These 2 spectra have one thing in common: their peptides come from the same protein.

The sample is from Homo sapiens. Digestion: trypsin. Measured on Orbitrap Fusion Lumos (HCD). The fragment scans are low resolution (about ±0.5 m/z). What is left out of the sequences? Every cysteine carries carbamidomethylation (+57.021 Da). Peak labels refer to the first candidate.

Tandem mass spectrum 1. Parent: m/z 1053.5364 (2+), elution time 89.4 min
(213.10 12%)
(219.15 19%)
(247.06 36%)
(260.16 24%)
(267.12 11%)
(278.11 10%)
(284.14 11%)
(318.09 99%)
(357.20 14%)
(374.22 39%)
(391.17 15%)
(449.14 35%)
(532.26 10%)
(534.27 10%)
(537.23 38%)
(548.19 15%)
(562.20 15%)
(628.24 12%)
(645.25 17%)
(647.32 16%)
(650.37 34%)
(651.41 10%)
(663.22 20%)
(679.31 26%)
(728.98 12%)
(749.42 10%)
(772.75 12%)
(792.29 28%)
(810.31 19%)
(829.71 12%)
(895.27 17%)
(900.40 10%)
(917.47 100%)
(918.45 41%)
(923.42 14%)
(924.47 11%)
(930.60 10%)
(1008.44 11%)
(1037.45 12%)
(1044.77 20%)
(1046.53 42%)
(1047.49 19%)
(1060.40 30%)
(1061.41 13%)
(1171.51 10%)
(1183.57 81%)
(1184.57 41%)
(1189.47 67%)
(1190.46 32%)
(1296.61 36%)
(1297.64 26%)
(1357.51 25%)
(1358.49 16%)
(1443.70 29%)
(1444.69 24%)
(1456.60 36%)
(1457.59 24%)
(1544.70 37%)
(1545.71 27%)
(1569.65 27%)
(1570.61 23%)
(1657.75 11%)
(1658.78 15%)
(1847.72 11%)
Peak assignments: y2 +LK 260.16; y3 +N 374.22; y4 +Y 537.23; y5 +L 650.37; y6 +V 749.42; y8 +PA 917.47; y9 +E 1046.53; y10 +H 1183.57; y11 +L 1296.61; y12 +F 1443.70; y13 +T 1544.70; y14 +L 1657.75; y14 2+ 829.71; y16 2+ +AM 930.60; b2 +DM 247.06; b3 +A 318.09; b4 +M 449.14; b5 +L 562.20; b6 +T 663.22; b7 +F 810.31; b8 +L 923.42; b9 +H 1060.40; b10 +E 1189.47; b12 +PA 1357.51; b12 2+ 679.31; b13 +V 1456.60; b13 2+ 728.98; b14 +L 1569.65; y3-NH3 357.20; y8-NH3 900.40; b6-H2O 645.25; b7-H2O 792.29; b10-H2O 1171.51; a2 219.15; a5 534.27; y15 2+ or a8 895.27; parent-H2O 2+ 1044.77; y5 isotope 651.41; y8 isotope 918.45; y9 isotope 1047.49; b9 isotope 1061.41; y10 isotope 1184.57; b10 isotope 1190.46; y11 isotope 1297.64; b12 isotope 1358.49; y12 isotope 1444.69; b13 isotope 1457.59; y13 isotope 1545.71; b14 isotope 1570.61
Suggested sequence: DMAMLTFLHEPAVLYNLK (99%)

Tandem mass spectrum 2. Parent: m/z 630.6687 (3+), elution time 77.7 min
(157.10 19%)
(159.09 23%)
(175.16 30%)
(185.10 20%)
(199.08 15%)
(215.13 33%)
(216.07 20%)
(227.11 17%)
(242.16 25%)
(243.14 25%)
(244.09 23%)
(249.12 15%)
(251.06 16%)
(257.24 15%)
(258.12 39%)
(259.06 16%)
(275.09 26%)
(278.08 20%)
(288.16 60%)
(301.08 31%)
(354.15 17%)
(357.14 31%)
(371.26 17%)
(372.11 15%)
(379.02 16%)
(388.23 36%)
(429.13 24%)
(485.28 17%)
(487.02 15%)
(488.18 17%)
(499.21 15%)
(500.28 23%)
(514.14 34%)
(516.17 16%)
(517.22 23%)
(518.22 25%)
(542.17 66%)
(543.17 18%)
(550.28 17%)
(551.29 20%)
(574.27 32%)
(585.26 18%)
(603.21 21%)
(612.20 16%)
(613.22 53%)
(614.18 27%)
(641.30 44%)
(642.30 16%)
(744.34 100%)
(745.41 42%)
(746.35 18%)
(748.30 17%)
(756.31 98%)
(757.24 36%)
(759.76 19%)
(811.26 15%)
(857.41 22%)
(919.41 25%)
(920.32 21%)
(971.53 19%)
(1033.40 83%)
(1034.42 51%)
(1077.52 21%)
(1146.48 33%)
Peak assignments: y2 +QK 275.09; y3 +L 388.23; y4 +W 574.27; y6 +IG 744.34; y7 +I 857.41; y8 +N 971.53; y13 2+ 759.76; b2 +HY 301.08; b4 +AG 429.13; b4 2+ 215.13; b5 +I 542.17; b6 +V 641.30; b7 +D 756.31; b8 +Y 919.41; b9 +N 1033.40; b9 2+ 517.22; b10 +I 1146.48; y2-NH3 258.12; b3-H2O 354.15; imm. W 159.09; b5 isotope 543.17; b6 isotope 642.30; y6 isotope 745.41; b7 isotope 757.24; b9 isotope 1034.42
Suggested sequence: HYAGIVDYNIIGWLQK (99%)

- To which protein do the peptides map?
  Myosin-7 (MYH7, P12883).